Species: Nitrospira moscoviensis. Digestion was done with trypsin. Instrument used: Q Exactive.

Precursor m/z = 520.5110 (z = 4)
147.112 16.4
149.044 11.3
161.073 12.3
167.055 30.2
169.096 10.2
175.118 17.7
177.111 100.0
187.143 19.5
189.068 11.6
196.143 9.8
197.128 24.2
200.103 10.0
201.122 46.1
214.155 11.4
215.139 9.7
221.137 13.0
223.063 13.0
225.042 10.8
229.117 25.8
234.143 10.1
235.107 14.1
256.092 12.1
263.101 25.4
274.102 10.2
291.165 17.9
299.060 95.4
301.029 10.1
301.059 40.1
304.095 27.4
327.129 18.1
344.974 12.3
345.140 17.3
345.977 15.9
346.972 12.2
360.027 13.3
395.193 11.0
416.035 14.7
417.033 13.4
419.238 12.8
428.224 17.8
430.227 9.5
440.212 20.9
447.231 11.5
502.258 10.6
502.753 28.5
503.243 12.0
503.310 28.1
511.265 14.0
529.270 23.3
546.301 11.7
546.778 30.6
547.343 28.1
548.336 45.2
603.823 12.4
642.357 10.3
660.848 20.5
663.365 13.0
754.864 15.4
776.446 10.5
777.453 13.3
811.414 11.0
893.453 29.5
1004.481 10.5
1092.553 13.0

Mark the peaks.
546.778 [y11++]; 893.453 [y9]; 502.753 [y10-NH3++]; 304.095 [internal GMD]; 529.270 [y5]; 440.212 [b5-H2O]; 327.129 [b4-H2O]; 291.165 [y3]; 428.224 [y4]; 345.140 [b4]; 147.112 [y1]; 754.864 [y15++]; 511.265 [y10++]; 1092.553 [y11]; 256.092 [internal GDT-H2O]; 447.231 [y9++]; 811.414 [y16++]; 502.258 [y10-H2O++]; 1004.481 [y20++]; 642.357 [y6]; 274.102 [internal GDT]; 234.143 [y2]

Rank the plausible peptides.
AGDTILGMDLAQGGHLTHGSK - 0.99